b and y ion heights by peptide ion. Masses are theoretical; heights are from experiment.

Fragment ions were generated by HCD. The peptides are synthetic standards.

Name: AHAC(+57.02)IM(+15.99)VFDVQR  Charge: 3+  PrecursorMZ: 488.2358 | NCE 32
664.341	999 y5+
517.273	929 y4+
553.255	769 b5+
402.246	569 y3+
763.410	539 y6+
700.291	470 b6+
440.171	370 b4+
350.649	250 b6++
209.103	180 b2+
175.119	170 y1+
799.359	160 b7+
280.140	100 b3+
303.178	100 y2+
277.131	90 b5++
332.674	40 y5++
910.445	30 y7+
1061.454	10 b9+

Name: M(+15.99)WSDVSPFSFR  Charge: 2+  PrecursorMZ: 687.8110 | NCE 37
1041.500	999 y9+
839.441	749 y7+
740.373	679 y6+
653.341	559 y5+
954.468	450 y8+
334.122	300 b2+
175.119	210 y1+
1227.579	140 y10+
409.219	100 y3+
421.154	80 b3+
322.187	70 y2+
536.181	70 b4+
556.288	60 y4+
327.174	30 y5++

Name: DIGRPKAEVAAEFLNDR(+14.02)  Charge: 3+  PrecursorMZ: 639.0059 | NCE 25
678.357	999 y5+
878.437	869 y7+
807.400	789 y6+
619.330	699 b12++
949.474	629 y8+
531.289	579 y4+
519.291	519 b10++
554.809	440 b11++
483.772	410 b9++
418.204	380 y3+
692.865	360 b13++
738.426	330 b7+
442.241	250 b4+
229.118	230 b2+
843.950	200 y15++
749.407	170 b14++
434.238	160 b8++
189.135	150 y1+
867.468	130 b8+
667.389	120 b6+
863.942	110 b16++
966.537	100 b9+
1048.542	100 y9+
1037.574	80 b10+
339.682	70 y5++
1108.611	60 b11+
304.162	40 y2+
369.716	40 b7++
524.775	40 y9++
737.388	40 y13++
806.428	40 b15++
1237.654	40 b12+
439.722	30 y7++
539.294	10 b5+

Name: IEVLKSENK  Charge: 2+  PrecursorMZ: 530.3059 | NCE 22
243.134	999 b2+
817.478	789 y7+
409.243	759 y7++
261.156	539 y2+
473.764	450 y8++
718.409	420 y6+
342.202	400 b3+
799.456	380 b7+
605.325	360 y5+
477.230	290 y4+
455.286	150 b4+
946.520	110 y8+
147.113	100 y1+
913.499	90 b8+
583.381	60 b5+
390.198	20 y3+
670.413	20 b6+

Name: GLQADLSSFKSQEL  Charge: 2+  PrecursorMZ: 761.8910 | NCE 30
299.171	999 b3+
925.463	879 y8+
838.430	490 y7+
604.330	410 y5+
171.113	400 b2+
1153.573	400 y10+
1224.611	360 y11+
485.235	330 b5+
370.208	290 b4+
1038.547	260 y9+
751.398	220 y6+
598.320	200 b6+
1262.638	130 b12+
132.102	120 y1+
261.145	110 y2+
685.352	110 b7+
476.235	80 y4+
1134.579	70 b11+
919.452	60 b9+
733.380	50 y13++

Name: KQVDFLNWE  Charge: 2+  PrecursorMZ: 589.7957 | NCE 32
845.452	999 b7+
731.409	619 b6+
334.140	583 y2+
618.325	583 b5+
148.060	416 y1+
471.256	321 b4+
356.229	274 b3+
448.183	95 y3+
1031.531	95 b8+
516.269	83 b8++
257.161	71 b2+

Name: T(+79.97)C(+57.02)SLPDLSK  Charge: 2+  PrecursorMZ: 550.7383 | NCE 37
559.309	999 y5+
347.229	190 y3+
234.145	170 y2+
672.393	130 y6+
759.425	100 y7+
147.113	90 y1+
280.158	80 y5++
462.256	60 y4+
919.455	30 y8+

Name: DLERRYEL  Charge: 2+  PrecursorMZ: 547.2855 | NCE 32
489.772	999 y7++
368.709	370 y5++
433.230	340 y6++
481.738	210 b7++
132.102	100 y1+
335.685	90 b5++
229.118	70 b2+
417.217	50 b6++
580.309	50 y4+
514.262	20 b4+

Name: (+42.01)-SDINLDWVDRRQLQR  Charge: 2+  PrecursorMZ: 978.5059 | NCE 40
175.119	999 y1+
358.161	899 b3+
544.320	420 y4+
472.204	260 b4+
700.421	240 y5+
416.262	190 y3+
891.450	190 b14++
303.178	180 y2+
585.288	150 b5+
628.852	110 y9++
245.077	90 b2+
827.421	70 b13++
706.849	40 b11++
486.278	30 y7++
700.315	30 b6+
886.394	30 b7+

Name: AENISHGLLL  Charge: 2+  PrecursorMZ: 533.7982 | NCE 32
822.410	999 b8+
132.102	529 y1+
201.087	509 b2+
709.326	509 b7+
866.509	380 y8+
245.186	360 y2+
935.495	300 b9+
639.382	250 y6+
315.130	240 b3+
552.350	140 y5+
752.466	90 y7+
652.305	70 b6+
355.167	60 b7++
428.214	40 b4+
411.709	30 b8++
995.552	20 y9+
515.246	10 b5+

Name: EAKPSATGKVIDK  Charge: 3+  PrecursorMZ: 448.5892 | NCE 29
659.409	999 y6+
508.293	360 y10++
380.732	310 y7++
602.387	300 y5+
742.373	280 b8+
330.208	240 y6++
760.456	210 y7+
147.113	200 y1+
584.304	200 b6+
301.697	160 y5++
572.340	130 y11++
513.267	80 b5+
918.525	70 y9+
599.327	60 b12++
685.352	60 b7+
1015.578	50 y10+
329.182	40 b3+
831.493	40 y8+
375.224	30 y3+
607.859	30 y12++
262.140	20 y2+
201.087	10 b2+

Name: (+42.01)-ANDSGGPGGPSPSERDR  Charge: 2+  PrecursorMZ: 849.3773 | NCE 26
678.319	999 y14++
175.119	150 y1+
577.781	60 y11++
1523.636	60 b16+
446.247	30 y3+
544.200	30 b6+
606.292	30 y12++
634.803	30 y13++
290.146	20 y2+
343.125	20 b3+
472.233	20 y8++
500.744	20 y9++
698.274	20 b8+
735.832	20 y15++
792.854	20 y16++
430.157	10 b4+
755.295	10 b9+
759.374	10 y6+

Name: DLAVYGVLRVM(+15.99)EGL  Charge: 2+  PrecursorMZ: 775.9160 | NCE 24
300.155	999 b3+
399.224	619 b4+
1152.608	599 y10+
989.545	529 y9+
833.455	320 y7+
720.371	270 y6+
229.118	200 b2+
562.287	180 b5+
465.201	160 y4+
987.562	160 b9+
1086.631	150 b10+
718.377	140 b7+
564.270	110 y5+
318.166	100 y3+
576.808	100 y10++
619.309	100 b6+
1233.666	100 b11+
626.342	90 y11++
932.523	90 y8+
831.461	70 b8+
1251.677	70 y11+
661.860	60 y12++
681.858	50 b12++
710.369	50 b13++
617.337	40 b11++
132.102	30 y1+
189.123	30 y2+
1322.714	30 y12+

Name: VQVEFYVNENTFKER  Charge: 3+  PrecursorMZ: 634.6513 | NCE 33
228.134	999 b2+
1037.501	779 y8+
1136.569	440 y9+
650.320	350 y10++
723.854	310 y11++
794.416	280 y6+
568.788	260 y9++
837.910	230 y13++
923.458	230 y7+
519.254	210 y8++
788.376	210 y12++
175.119	180 y1+
1299.633	180 y10+
304.162	140 y2+
680.373	140 y5+
579.325	130 y4+
327.203	100 b3+
432.257	100 y3+
1446.701	100 y11+
397.711	30 y6++
456.245	20 b4+
462.233	20 y7++
766.377	20 b6+
1575.744	20 y12+
603.314	10 b5+